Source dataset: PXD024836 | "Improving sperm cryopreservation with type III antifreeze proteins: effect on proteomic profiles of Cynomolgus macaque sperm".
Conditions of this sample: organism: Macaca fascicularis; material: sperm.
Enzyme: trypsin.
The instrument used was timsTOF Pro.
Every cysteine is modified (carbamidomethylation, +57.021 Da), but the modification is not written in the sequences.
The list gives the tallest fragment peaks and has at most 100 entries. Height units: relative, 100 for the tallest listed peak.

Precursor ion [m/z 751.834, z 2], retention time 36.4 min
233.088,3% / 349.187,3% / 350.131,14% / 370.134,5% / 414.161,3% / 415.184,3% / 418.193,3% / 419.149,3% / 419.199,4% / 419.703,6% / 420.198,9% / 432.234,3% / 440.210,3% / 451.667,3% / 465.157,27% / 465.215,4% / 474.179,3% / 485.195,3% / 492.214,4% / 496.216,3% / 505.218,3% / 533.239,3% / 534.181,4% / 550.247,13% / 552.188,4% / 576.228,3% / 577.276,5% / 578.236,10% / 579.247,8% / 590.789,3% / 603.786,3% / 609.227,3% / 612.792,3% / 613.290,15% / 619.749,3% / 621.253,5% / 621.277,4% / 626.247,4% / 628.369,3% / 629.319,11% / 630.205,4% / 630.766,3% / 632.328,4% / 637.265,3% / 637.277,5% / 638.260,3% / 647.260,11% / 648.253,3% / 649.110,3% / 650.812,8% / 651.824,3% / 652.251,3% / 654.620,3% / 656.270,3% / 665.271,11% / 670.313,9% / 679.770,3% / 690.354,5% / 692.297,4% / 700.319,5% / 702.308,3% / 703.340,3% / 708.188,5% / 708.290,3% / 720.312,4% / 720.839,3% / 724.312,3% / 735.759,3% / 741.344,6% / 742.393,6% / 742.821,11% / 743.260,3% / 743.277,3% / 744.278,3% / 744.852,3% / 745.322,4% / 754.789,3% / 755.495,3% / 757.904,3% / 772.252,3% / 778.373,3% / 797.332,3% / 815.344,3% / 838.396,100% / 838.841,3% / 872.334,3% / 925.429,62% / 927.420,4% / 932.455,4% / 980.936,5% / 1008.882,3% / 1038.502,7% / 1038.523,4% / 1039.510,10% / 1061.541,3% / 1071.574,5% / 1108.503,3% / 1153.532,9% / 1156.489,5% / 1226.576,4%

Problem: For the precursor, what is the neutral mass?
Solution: 1501.653 Da, i.e. (m/z − 1.00728) × 2.

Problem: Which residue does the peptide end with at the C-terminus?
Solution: Lysine, i.e. K.

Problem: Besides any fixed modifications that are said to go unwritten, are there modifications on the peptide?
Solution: No, none.

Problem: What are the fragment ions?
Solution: 613.290 -> y5, 670.313 -> y6 +G, 741.344 -> y7 +A, 838.396 -> y8 +P, 419.703 -> y8++, 925.429 -> y9 +S, 1038.523 -> y10 +L, 1153.532 -> y11 +D, 577.276 -> y11++, 612.792 -> y12++ +A, 350.131 -> b3 +YDA, 465.157 -> b4 +D, 578.236 -> b5 +L, 665.271 -> b6 +S, 1156.489 -> b11, 724.312 -> y7-NH3, 603.786 -> y12-H2O++, 647.260 -> b6-H2O, 815.344 -> b8-H2O, 505.218 -> b10-H2O++, 550.247 -> a5, 637.277 -> a6, 742.821 -> prec-H2O++, 492.214 -> internal-PAGHE, 621.253 -> internal-PAGHEE

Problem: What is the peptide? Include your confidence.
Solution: YDADLSPAGHEEAK 0.99

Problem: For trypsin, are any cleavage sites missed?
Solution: No missed cleavages.

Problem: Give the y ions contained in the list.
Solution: y5, y6, y7, y8, y9, y10, y11 and y12.

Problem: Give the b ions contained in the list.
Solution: b3, b4, b5, b6 and b11.